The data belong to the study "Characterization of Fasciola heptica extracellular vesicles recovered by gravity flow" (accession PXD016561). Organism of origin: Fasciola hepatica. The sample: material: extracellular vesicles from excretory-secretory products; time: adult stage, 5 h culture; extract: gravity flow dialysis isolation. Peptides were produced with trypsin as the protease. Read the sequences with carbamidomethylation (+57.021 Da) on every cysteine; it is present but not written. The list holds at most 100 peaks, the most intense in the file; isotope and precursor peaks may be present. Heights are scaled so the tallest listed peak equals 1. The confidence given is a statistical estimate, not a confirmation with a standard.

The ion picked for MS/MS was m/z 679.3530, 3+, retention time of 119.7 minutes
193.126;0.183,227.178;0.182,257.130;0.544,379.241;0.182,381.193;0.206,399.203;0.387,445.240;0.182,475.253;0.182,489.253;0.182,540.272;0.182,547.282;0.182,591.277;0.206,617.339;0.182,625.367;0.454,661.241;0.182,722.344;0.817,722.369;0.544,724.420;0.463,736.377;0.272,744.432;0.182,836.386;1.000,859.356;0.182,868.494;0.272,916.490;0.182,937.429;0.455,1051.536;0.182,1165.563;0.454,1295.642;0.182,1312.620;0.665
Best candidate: GAQAAIIVFDITNPSSFER [highly likely]
PTMs: none
Taxon: Fasciola hepatica
Precursor neutral mass: 2035.037 Da
Order not shown by the fragments: G1-A5, D10-I11, P14-R19
What each peak is: 722.344 = y6 | 836.386 = y7 | 937.429 = y8 | 1165.563 = y10 | 1312.620 = y11 | 399.203 = b5 | 625.367 = b7 | 381.193 = b5-H2O | 227.178 = internal II | 475.253 = internal IVFD